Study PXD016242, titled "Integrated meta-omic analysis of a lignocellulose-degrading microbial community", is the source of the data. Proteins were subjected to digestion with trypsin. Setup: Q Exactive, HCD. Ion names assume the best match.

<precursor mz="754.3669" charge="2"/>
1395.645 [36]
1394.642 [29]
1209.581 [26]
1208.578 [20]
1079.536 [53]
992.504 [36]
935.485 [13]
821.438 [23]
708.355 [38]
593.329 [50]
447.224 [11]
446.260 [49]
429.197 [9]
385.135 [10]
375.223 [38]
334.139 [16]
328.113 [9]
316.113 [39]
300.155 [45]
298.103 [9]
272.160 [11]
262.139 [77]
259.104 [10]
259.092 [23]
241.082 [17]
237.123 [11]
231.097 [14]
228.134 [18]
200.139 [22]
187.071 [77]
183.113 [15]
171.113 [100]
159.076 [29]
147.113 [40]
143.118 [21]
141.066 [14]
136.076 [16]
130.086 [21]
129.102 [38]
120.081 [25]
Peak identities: 171.113: b2; 262.139: y2; 187.071: int(GE); 1079.536: y10; 593.329: y5; 446.260: y4; 300.155: b3; 147.113: y1; 316.113: int(GEE); 708.355: y6; 129.102: y1-H2O; 375.223: y3; 1395.645: y13 isotope; 992.504: y9; 159.076: int(GE-CO); 1394.642: y13; 1209.581: y11 isotope; 120.081: Imm-F; 259.092: int(EE); 821.438: y7; 200.139: int(NL-CO); 143.118: a2; 130.086: y1-NH3; 1208.578: y11; 228.134: int(NL); 241.082: int(EE-H2O); 334.139: int(DFA); 231.097: int(EE-CO); 935.485: y8; 272.160: a3; 447.224: int(LDFA); 259.104: int(SGN); 298.103: int(GEE-H2O); 429.197: b4
Putative IDs:
  IGEESGNLDFALDK: secure, 99%
Mods: none
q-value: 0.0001
Species: Acetivibrio thermocellus
Observed mass: 1506.719 Da